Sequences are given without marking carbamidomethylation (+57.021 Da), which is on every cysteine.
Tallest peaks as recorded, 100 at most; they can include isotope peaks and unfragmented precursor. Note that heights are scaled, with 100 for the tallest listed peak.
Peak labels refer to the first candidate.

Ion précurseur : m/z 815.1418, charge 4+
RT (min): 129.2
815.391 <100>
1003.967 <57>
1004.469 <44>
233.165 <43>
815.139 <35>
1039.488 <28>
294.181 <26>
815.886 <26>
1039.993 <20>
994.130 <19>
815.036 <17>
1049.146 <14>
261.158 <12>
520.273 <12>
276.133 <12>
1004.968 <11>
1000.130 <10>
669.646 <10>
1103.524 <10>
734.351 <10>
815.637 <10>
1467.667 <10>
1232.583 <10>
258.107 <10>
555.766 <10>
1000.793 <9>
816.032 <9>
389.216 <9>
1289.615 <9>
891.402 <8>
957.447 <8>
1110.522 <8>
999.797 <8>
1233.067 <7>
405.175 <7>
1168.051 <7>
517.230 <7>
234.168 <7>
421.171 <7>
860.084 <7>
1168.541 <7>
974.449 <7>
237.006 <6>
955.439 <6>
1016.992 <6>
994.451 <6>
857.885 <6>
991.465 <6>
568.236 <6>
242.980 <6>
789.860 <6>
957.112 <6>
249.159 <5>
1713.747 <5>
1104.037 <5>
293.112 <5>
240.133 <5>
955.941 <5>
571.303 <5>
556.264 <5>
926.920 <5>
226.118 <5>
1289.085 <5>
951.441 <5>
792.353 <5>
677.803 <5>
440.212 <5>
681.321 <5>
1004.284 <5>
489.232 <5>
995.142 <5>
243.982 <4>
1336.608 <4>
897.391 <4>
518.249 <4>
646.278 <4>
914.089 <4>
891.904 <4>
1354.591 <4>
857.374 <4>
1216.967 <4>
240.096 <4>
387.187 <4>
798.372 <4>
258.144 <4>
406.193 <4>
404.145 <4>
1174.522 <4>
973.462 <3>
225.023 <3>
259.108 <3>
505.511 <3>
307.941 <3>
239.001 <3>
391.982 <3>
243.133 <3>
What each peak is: {"294.181": "y2", "520.273": "y4", "1110.522": "y9", "555.766": "y9(2+)", "1354.591": "y11", "677.803": "y11(2+)", "1467.667": "y12", "734.351": "y12(2+)", "798.372": "y13(2+)", "891.402": "y14(2+)", "926.920": "y15(2+)", "955.439": "y16(2+)", "1003.967": "y17(2+)", "669.646": "y17(3+)", "1039.488": "y18(2+)", "1103.524": "y19(2+)", "1168.051": "y20(2+)", "1232.583": "y21(2+)", "914.089": "y23(3+)", "957.112": "y24(3+)", "999.797": "y25(3+)", "261.158": "b2", "389.216": "b3", "518.249": "b4", "681.321": "b5", "1016.992": "b17(2+)", "406.193": "y3-NH3", "789.860": "y13-NH3(2+)", "233.165": "a2", "815.139": "parent(4+)", "226.118": "APG internal", "240.096": "QE-H2O internal", "240.133": "EK-H2O internal", "243.133": "IE internal", "258.107": "QE internal", "258.144": "EK internal", "276.133": "FQ internal", "293.112": "EY internal", "387.187": "EEK internal", "405.175": "FQE internal", "421.171": "QEY internal", "568.236": "FQEY internal", "234.168": "a2 isotope", "259.108": "QE internal isotope", "556.264": "y9(2+) isotope", "815.391": "parent(4+) isotope", "815.637": "parent(4+) 2nd isotope", "815.886": "parent(4+) 3rd isotope", "891.904": "y14(2+) isotope", "955.941": "y16(2+) isotope", "957.447": "y24(3+) isotope", "1000.130": "y25(3+) isotope", "1004.469": "y17(2+) isotope", "1004.968": "y17(2+) 2nd isotope", "1039.993": "y18(2+) isotope"}
Best match: IFQEYIEEKAPGAWQLEDERSMSPEFK
Probability: 99%
Chemical formula: C147H217N35O47S
Calculated monoisotopic mass: 3256.5387 Da
Precursor mass error: -0.2 ppm
Share of listed intensity explained: 74%
Backbone bonds with an ion: 19 of 26
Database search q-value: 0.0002
Observed mass: 3256.538 Da
Order taken from the database: I1-F2, E19-S23, P24-E25, F26-K27

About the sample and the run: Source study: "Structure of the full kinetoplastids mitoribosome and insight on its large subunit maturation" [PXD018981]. Organisms in this study: Leishmania tarentolae and Trypanosoma cruzi cruzi. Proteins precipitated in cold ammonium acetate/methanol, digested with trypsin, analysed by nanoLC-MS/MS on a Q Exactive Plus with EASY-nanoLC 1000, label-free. The proteins had been digested by trypsin.